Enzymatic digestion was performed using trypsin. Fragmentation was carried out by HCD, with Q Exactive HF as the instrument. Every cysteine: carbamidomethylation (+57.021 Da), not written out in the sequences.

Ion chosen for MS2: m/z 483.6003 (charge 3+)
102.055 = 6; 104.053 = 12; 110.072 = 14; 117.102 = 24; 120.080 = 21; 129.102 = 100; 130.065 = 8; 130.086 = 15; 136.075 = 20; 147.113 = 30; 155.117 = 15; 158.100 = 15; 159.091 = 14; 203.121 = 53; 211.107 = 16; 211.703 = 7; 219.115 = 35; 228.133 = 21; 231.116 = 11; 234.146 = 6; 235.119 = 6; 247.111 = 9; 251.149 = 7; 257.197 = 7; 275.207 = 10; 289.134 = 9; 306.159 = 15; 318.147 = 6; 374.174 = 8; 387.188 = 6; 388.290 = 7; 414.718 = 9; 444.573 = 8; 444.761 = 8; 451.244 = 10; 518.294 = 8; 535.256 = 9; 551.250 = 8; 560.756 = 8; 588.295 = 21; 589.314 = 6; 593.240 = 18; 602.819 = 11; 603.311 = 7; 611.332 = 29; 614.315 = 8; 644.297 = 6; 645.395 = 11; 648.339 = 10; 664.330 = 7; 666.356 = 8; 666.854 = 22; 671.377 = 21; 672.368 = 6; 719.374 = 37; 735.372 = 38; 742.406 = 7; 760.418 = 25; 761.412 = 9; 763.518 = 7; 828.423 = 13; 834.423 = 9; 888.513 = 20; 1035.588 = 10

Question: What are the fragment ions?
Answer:
- 147.113: y1
- 275.207: y2
- 388.290: y3
- 645.395: y6
- 760.418: y7
- 888.513: y8
- 444.761: y8^2+
- 1035.588: y9
- 518.294: y9^2+
- 611.332: y10^2+
- 228.133: b2
- 129.102: y1-18
- 130.086: y1-17
- 257.197: y2-18
- 742.406: y7-18
- 602.819: y10-17^2+
- 666.356: y11-18^2+
- 666.854: y11-17^2+
- 211.107: b2-17
- 102.055: imm(E)
- 120.080: imm(F)
- 159.091: imm(W)

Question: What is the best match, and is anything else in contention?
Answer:
  VQWFKDGAEIKK 99%
Likely interfering peptide: M[Oxidation]VALMQEK, 2+, precursor 483.24. Ions: b2 247.111, b3 318.147, y4 535.256, y5 648.339, y6 719.374